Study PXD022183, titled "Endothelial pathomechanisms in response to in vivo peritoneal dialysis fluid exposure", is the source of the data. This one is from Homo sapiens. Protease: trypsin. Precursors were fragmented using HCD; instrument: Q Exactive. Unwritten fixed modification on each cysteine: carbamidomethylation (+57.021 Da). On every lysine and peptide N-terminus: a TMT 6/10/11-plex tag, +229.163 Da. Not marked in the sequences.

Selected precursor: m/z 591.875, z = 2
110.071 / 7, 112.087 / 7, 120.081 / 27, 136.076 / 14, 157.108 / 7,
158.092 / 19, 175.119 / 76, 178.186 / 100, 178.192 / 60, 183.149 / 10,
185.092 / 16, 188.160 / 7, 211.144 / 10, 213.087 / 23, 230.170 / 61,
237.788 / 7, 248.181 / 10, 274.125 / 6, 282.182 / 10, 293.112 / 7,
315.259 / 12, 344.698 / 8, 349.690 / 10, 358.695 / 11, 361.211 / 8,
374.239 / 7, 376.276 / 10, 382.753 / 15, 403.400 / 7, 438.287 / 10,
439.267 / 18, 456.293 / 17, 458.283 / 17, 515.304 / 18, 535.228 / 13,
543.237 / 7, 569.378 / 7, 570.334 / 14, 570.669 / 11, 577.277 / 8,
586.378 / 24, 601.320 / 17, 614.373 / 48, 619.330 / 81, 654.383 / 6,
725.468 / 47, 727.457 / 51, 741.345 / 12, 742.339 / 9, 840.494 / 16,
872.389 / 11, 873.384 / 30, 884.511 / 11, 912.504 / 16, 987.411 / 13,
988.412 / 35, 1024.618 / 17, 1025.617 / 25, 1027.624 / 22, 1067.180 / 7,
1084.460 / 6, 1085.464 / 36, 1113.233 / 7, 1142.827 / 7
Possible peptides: {"LDGVIPLAR": "99%"}
Modified residues: only the fixed ones | Molecular formula: C51[13C]4H96N13[15N]O14 | Calculated mass: 1181.7335 Da | Intensity explained: 37% | Bonds covered: 6 of 8 | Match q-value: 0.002 | Protein: Syntabulin (SYBU, Q9NX95) | Residues: 587-595 | Taxon: Homo sapiens | Neutral mass: 1181.735 Da | Residues whose order the peaks leave open: P6-A8
Ions assigned: 175.12: y1, 230.17: whole tag, 727.46: b5, 614.37: b4, 725.47: y7, 586.38: a4, 158.09: y1-NH3, 515.30: b3, 439.27: y4-NH3, 458.28: b2, 456.29: y4, 840.49: y8, 315.26: a1, 438.29: y4-H2O, 282.18: int(PLA), 157.11: y1-H2O, 112.09: R-NH3 immonium, 569.38: y5